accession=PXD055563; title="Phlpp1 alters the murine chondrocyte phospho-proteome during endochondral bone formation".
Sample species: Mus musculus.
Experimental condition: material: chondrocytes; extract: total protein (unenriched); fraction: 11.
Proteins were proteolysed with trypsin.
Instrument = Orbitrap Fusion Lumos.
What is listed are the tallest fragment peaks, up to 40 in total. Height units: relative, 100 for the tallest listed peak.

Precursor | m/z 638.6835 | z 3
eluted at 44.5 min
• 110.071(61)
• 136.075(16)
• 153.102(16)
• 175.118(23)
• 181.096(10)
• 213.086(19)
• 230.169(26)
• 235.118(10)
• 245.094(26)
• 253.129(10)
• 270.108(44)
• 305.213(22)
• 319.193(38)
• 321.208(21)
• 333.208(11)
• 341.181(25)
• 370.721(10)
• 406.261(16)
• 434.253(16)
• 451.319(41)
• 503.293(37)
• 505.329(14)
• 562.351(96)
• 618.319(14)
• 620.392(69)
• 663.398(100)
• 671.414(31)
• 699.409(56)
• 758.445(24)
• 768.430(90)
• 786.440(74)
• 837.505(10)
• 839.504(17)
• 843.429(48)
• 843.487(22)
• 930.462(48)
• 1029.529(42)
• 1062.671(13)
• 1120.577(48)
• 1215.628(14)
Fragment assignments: [(175.118, "y1"), (503.293, "y4"), (618.319, "y5"), (843.429, "y7"), (930.462, "y8"), (1029.529, "y9"), (1215.628, "y11"), (406.261, "b1"), (505.329, "b2"), (562.351, "b3"), (699.409, "b4"), (786.440, "b5"), (768.430, "b5-H2O"), (434.253, "b6-H2O++"), (671.414, "a4"), (758.445, "a5"), (110.071, "imm H"), (305.213, "intact tag")]
Plausible peptides:
1) [TMTpro]-TVGHSVVSPQDTVQR (confident, 99%)
Mods: a TMTpro tag on the N-terminus
Precursor mass error: -0.2 ppm
Intensity explained: 55%
Cleavages seen: 11 of 14
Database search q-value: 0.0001
From protein: Phosphomannomutase 1 (Pmm1, O35621)
Location: 235-249
Species: Mus musculus
Neutral mass: 1913.029 Da